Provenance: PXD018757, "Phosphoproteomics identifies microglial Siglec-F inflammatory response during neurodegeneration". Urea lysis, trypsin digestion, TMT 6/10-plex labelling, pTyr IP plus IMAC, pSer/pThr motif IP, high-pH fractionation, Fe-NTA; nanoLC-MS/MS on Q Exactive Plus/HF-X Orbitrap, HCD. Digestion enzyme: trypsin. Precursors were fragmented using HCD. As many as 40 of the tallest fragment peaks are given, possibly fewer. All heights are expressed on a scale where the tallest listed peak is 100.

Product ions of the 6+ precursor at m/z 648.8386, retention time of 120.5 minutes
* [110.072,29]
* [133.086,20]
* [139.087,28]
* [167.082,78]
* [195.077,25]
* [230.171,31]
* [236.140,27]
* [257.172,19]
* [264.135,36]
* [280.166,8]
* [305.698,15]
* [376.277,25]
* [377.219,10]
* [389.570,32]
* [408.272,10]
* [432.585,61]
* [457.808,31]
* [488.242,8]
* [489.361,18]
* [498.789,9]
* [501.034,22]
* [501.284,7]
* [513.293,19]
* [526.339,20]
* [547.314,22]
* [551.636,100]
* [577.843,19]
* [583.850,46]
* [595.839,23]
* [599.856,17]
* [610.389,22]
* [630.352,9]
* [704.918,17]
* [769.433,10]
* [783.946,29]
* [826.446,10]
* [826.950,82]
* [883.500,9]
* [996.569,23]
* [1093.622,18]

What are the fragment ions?
- 376.277: y1 +K[TMT6plex]
- 257.172: y2++ +H
- 610.389: y3 +P
- 305.698: y3++
- 996.569: y7
- 498.789: y7++
- 1093.622: y8 +P
- 547.314: y8++
- 595.839: y9++ +P
- 408.272: b3++ +[TMT6plex]-VK[TMT6plex]E
- 457.808: b4++ +V
- 526.339: b5++ +H
- 583.850: b6++ +D
- 389.570: b6+++
- 432.585: b7+++ +E
- 704.918: b8++ +L
- 769.433: b9++ +E
- 513.293: b9+++
- 826.950: b10++ +D
- 551.636: b10+++
- 883.500: b11++ +L
- 630.352: y10-H3PO4++
- 783.946: y13-H3PO4++
- 110.072: imm H
- 230.171: intact tag

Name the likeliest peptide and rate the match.
[TMT6plex]-VK[TMT6plex]EVHDELEDLPS[Phospho]PPPPLS[Phospho]PPPTTSPHK[TMT6plex]
Match probability: 99%